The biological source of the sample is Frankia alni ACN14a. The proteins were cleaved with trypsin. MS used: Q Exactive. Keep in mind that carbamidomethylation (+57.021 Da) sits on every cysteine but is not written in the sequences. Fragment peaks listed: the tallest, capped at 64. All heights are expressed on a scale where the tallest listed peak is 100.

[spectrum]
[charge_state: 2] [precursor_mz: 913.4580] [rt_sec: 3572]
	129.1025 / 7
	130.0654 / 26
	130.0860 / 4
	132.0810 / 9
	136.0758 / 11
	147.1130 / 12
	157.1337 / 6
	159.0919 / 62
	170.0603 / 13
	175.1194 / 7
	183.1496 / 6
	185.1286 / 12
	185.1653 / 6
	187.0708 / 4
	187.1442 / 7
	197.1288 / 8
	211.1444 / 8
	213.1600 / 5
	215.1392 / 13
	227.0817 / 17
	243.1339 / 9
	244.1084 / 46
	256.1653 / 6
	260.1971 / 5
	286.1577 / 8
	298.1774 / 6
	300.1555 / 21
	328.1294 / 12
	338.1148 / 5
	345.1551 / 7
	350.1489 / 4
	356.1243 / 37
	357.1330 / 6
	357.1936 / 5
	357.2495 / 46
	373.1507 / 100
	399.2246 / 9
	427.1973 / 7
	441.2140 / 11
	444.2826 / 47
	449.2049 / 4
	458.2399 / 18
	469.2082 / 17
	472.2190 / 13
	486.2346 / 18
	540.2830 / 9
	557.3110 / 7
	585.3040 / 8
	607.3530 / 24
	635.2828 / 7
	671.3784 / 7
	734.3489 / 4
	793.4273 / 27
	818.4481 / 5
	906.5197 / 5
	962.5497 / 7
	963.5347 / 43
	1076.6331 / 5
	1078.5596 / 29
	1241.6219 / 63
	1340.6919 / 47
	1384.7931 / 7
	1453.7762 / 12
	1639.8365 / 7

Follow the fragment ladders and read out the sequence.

Precursor at m/z 913.4580 and 2+, hence neutral mass 1824.901 Da.

y series, read from the C-terminus, beginning at water plus a proton (19.018):
y1 147.1130: +128.0952 = K
y2 260.1971: +113.0841 = L/I
y3 357.2495: +97.0524 = P
y4 444.2826: +87.0331 = S
y6 793.4273: +349.1447 = a gap (could be W + Y, in either order)
y8 963.5347: +170.1074 = a gap (could be A + V, or G + L/I, in either order)
y9 1078.5596: +115.0249 = D
y10 1241.6219: +163.0623 = Y
y11 1340.6919: +99.0700 = V
y12 1453.7762: +113.0843 = L/I
y 1639.8365: +186.0603 = a gap (could be W, or A + D, or E + G, in either order)
End of the y ladder to MH+: 186.07 = W

b series, N-terminal residue first, counted from a proton (1.007):
b2 244.1084: +243.1011 = a gap (could be D + Q, or E + N, or G + W, in either order)
b3 373.1507: +129.0423 = E
b4 486.2346: +113.0839 = L/I
b5 585.3040: +99.0694 = V

The complement of y 1639.8365 lies 57.03 from b 244.1084: G

Reading, N- to C-terminus: WGELVYD[gap 170.1074][gap 349.1447]SPLK (unresolved stretches are given as masses). Each L may be isoleucine.

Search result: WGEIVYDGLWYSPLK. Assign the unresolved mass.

Gap 170.1074 -> GL (170.106)
Gap 349.1447 -> WY (349.143)
The whole peptide comes to 1824.909 Da, against 1824.901 measured.

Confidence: 99%
Annotated peaks:
y1 147.1130
y2 260.1971
y3 357.2495
y4 444.2826
y6 793.4273
y8 963.5347
y9 1078.5596
y10 1241.6219
y11 1340.6919
y12 1453.7762
y14 1639.8365
b2 244.1084
b3 373.1507
b4 486.2346
b5 585.3040
y1-H2O 129.1025
y1-NH3 130.0860
a3 345.1551
a4 458.2399
a5 557.3110
int. PL-CO 183.1496
int. IV-CO 185.1653
int. GE 187.0708
int. PL 211.1444
int. IV 213.1600
int. EI-CO 215.1392
int. EI 243.1339
int. SPL 298.1774
int. GEI 300.1555
int. WY 350.1489
int. GLW 357.1936
int. GEIV 399.2246
int. YDGL 449.2049
int. DGLW 472.2190
immonium Y 136.0758
immonium W 159.0919